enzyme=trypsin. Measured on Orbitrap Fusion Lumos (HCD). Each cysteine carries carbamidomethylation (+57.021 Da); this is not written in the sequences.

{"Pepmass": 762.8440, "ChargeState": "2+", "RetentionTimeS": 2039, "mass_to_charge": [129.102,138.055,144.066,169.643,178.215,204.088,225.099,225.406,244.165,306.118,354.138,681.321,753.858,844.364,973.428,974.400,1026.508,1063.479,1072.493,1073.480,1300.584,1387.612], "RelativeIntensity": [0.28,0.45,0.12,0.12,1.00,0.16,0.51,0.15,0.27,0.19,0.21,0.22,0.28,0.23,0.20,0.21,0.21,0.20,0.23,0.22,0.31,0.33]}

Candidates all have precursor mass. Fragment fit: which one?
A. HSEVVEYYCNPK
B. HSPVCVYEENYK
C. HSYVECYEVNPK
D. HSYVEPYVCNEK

A: HSEVVEYYCNPK.

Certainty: 99%
Fragment ions:
- y(2), 244.17
- y(6), 844.36
- y(8), 1072.49
- y(10), 1300.58
- y(11), 1387.61
- b(2), 225.10
- b(3), 354.14
- b(6), 681.32
- y(1)-18, 129.10